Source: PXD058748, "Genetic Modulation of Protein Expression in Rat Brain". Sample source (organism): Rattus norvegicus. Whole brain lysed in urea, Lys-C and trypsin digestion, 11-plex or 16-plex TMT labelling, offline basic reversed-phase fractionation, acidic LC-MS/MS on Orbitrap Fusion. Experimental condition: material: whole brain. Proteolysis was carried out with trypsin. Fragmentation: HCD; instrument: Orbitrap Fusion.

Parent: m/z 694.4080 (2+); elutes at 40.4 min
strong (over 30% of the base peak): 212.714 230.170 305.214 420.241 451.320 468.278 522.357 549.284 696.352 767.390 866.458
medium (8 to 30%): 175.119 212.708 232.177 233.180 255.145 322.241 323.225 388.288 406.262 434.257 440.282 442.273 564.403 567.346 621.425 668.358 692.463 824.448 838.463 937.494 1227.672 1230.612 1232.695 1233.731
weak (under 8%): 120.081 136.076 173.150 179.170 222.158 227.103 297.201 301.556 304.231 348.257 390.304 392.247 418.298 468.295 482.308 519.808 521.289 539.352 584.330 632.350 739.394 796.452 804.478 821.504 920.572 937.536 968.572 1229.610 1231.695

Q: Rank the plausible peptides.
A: [TMTpro]-DEFAVAK[TMTpro] [firm, 99%]

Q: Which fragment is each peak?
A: imm F (120.081); whole tag (305.214); a1 (392.247); b1 (420.241); y1 (451.320); a2 (521.289); y2 (522.357); b2 (549.284); y3 (621.425); a3 (668.358); y4 (692.463); b3 (696.352); a4 (739.394); b4 (767.390); a5 (838.463); b5 (866.458); b6 (937.494); y6 (968.572)

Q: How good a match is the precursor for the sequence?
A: The theoretical m/z is 694.4075, which gives an error of +0.7 ppm.

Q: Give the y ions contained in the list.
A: y1, y2, y3, y4 and y6.

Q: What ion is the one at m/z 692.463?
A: Ion: y4. m/z: 692.463. Corresponds to the last 4 residues (AVAK), charge 1+.

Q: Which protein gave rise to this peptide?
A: Alpha-2-macroglobulin (A2m, P06238), residues 1454 to 1460 (other genes whose proteins hold it: 1).